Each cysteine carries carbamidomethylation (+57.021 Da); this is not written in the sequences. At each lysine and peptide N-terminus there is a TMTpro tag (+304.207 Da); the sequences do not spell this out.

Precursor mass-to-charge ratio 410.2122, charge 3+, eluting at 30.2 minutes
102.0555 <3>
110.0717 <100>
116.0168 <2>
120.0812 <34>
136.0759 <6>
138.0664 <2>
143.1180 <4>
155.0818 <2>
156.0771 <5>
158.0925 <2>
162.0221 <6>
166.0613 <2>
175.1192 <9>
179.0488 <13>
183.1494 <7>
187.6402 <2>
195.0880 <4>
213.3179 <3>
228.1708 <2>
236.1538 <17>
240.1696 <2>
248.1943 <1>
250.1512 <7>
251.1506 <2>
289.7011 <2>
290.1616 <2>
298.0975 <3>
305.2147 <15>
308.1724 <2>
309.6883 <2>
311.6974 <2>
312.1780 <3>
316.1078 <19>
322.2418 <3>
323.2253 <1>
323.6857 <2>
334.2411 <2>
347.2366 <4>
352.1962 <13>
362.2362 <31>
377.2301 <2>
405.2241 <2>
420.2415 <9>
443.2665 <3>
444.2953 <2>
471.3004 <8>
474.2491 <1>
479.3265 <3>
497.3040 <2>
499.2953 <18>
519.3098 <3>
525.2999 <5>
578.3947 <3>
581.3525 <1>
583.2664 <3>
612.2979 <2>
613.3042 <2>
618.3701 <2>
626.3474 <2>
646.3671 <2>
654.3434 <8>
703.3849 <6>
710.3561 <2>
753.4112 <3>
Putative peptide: GHFGPIHC
Posterior probability: 0.98
Modifications: only the fixed ones
Error: +0.3 ppm
Bond coverage: 6 of 7
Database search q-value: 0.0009
Protein: Serine-threonine kinase receptor-associated protein (STRAP, Q9Y3F4)
Residues: 263-270
Taxon: Homo sapiens
Neutral mass: 1227.615 Da
Order not fixed by the main ion series: P5-I6
Peak identities:
110.0717 → imm H
120.0812 → imm F
155.0818 → internal-GP
179.0488 → y_1
250.1512 → b_2^2+
251.1506 → internal-IH
298.0975 → y_2-H2O
305.2147 → intact tag
316.1078 → y_2
323.6857 → b_3^2+
334.2411 → a_1
352.1962 → b_4^2+
362.2362 → b_1
405.2241 → internal-GPIH
471.3004 → a_2
499.2953 → b_2
583.2664 → y_5
618.3701 → a_3
646.3671 → b_3
703.3849 → b_4

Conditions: Biological source: Homo sapiens. Experimental condition: material: cells; health: childhood B cell precursor acute lymphoblastic leukemia; extract: soluble protein after heat treatment; fraction: 55. The protein sample was treated with trypsin for digestion. Acquired on Q Exactive HF with HCD.